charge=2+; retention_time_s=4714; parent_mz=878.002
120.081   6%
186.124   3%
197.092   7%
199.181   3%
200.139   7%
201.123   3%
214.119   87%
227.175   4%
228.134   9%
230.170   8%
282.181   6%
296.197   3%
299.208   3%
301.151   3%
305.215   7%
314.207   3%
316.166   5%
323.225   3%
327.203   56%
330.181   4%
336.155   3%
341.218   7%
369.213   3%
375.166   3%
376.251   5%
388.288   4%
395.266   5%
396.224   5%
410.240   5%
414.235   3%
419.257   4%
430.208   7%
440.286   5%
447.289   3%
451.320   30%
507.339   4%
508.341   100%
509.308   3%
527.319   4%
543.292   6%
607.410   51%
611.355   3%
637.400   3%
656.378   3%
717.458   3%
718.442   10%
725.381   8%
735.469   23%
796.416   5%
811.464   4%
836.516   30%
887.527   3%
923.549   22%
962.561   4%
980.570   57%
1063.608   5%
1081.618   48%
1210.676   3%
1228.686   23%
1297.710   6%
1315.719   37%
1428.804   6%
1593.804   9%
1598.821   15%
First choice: VNLLSFTGSTQVGK[TMTpro]
Confidence: near certain, 99%
PTMs: a TMTpro tag on K14; Formula: C72[13C]7H132N18[15N]2O24; Theoretical neutral mass: 1753.9899 Da; Intensity explained: 83%; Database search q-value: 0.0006; Organism: Rattus norvegicus; Stretches of unproven order: V1-N2
Peaks accounted for: 120.081 -> imm F; 186.124 -> a2; 197.092 -> b2-NH3; 199.181 -> LL-CO internal; 200.139 -> NL-CO internal; 201.123 -> LS internal; 214.119 -> b2; 227.175 -> LL internal; 228.134 -> NL internal; 296.197 -> LLS-H2O internal; 299.208 -> a3; 305.215 -> intact tag; 314.207 -> LLS internal; 327.203 -> b3; 336.155 -> SFT internal; 341.218 -> NLL internal; 440.286 -> b4; 451.320 -> y1; 508.341 -> y2; 509.308 -> b5-H2O; 527.319 -> b5; 607.410 -> y3; 656.378 -> b6-H2O; 717.458 -> y4-H2O; 718.442 -> y4-NH3; 735.469 -> y4; 836.516 -> y5; 923.549 -> y6; 962.561 -> y7-H2O; 980.570 -> y7; 1063.608 -> y8-H2O; 1081.618 -> y8; 1210.676 -> y9-H2O; 1228.686 -> y9; 1297.710 -> y10-H2O; 1315.719 -> y10; 1428.804 -> y11

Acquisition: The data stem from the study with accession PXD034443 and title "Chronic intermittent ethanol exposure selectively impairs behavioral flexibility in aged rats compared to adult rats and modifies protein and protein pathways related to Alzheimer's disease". Taxonomy: Rattus norvegicus. The sample: material: hippocampus; time: young adult (8 weeks old at start); tmt mix: ethanol gavage and water gavage rats; fraction: 12. The digest was prepared with trypsin. The instrument in this experiment was Q Exactive HF.